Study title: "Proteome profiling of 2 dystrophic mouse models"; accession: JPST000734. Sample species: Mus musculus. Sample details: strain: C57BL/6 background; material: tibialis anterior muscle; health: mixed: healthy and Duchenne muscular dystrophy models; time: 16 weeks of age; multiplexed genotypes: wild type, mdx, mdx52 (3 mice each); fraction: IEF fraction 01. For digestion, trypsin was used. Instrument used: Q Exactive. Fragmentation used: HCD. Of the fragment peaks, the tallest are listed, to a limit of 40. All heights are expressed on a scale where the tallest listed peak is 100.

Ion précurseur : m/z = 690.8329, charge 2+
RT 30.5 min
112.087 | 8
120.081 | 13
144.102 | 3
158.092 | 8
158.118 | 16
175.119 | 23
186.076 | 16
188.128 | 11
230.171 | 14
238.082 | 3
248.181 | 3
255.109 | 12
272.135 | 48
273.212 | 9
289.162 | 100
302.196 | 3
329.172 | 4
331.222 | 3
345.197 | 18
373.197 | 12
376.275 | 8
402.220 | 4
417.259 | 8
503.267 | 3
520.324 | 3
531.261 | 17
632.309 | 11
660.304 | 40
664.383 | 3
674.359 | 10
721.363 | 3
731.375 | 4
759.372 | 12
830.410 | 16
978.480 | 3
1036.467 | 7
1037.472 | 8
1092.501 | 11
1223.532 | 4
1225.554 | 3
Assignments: y1 175.119; y2 289.162; y6 721.363; y9 1036.467; b1 345.197; b2 402.220; b3 531.261; b4 660.304; b5 759.372; b6 830.410; b8 1092.501; y1-NH3 158.092; y2-NH3 272.135; a3 503.267; a4 632.309; a5 731.375; R-NH3 immonium 112.087; F immonium 120.081; intact tag 230.171; y9+i 1037.472
Peptide candidates:
1. [TMT6plex]-N[Deamidated]GEEVAFDNR	0.99
Mods: a TMT 6/10/11-plex tag on the N-terminus and deamidation on N1
Chemical formula: C55[13C]4H90N15[15N]O22
Precursor error: -0.6 ppm
Cleavages seen: 8 of 9
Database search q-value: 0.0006
Protein: Titin (Ttn, A2ASS6)
Residues: 14558-14567
Order not shown by the fragments: F7-D8